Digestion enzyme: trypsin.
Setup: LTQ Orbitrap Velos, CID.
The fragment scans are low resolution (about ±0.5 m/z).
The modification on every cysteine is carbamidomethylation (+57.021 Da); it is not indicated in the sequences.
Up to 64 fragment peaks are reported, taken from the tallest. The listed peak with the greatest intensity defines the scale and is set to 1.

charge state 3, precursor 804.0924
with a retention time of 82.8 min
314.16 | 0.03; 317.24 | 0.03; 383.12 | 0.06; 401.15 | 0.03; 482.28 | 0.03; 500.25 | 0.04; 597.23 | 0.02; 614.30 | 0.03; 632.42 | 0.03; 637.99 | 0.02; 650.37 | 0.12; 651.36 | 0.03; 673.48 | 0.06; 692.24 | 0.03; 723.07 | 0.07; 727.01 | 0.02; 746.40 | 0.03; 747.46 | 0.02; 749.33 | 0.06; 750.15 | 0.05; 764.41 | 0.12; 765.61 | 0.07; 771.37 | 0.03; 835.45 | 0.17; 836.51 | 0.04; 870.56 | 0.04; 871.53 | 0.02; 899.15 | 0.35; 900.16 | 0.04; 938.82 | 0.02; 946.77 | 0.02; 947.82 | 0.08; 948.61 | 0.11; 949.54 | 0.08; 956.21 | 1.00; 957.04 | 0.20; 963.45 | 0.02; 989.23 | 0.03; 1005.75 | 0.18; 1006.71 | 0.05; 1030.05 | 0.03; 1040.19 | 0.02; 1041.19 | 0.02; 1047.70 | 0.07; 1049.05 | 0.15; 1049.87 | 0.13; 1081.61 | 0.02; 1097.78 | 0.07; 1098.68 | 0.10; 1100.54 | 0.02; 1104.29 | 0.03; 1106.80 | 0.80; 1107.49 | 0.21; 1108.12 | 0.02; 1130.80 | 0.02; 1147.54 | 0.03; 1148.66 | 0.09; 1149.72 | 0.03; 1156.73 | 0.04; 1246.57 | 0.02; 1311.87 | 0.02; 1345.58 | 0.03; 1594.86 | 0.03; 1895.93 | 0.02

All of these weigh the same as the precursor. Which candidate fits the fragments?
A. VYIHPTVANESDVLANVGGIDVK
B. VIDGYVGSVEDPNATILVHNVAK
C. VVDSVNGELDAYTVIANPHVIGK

Result: C, VVDSVNGELDAYTVIANPHVIGK. Matching b and y ions: 3 for A, 3 for B and 22 for C.

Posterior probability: 0.99
Fragment assignments: 314.16 [b3]; 317.24 [y3]; 401.15 [b4]; 482.28 [b5-H2O]; 500.25 [b5]; 614.30 [b6]; 632.42 [y6-H2O]; 650.37 [y6]; 651.36 [y6 iso1]; 673.48 [b13-H2O²⁺]; 746.40 [y7-H2O]; 749.33 [y14²⁺]; 764.41 [y7]; 765.61 [y7 iso1]; 835.45 [y8]; 836.51 [y8 iso1]; 870.56 [y16²⁺]; 899.15 [y17²⁺]; 948.61 [y9]; 949.54 [y9 iso1]; 956.21 [y18²⁺]; 1005.75 [y19²⁺]; 1040.19 [y20-H2O²⁺]; 1049.05 [y20²⁺]; 1104.29 [b21²⁺]; 1106.80 [y21²⁺]; 1148.66 [y11]; 1149.72 [y11 iso1]; 1311.87 [y12]; 1345.58 [b13-H2O]